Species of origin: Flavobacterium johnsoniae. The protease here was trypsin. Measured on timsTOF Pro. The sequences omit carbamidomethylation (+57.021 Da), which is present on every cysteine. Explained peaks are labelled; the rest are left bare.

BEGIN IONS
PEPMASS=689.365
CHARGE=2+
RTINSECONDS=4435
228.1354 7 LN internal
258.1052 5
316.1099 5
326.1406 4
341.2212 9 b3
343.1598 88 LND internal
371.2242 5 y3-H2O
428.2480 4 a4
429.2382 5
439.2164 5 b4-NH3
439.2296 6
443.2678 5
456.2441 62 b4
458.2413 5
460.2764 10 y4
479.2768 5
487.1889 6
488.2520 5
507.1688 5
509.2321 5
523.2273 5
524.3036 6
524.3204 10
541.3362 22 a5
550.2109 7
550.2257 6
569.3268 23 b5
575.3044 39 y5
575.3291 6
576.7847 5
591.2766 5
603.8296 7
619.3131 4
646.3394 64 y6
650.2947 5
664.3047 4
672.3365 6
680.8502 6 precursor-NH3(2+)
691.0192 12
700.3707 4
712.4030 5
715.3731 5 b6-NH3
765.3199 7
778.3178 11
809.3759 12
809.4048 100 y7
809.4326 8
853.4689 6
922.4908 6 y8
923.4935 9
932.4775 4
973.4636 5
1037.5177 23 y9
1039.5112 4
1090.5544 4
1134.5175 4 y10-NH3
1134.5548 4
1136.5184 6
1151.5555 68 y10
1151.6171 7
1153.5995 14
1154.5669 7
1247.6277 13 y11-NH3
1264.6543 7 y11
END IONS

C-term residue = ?
It is lysine (K).

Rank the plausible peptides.
LLNDIYADAEIK
Probability correct: 99%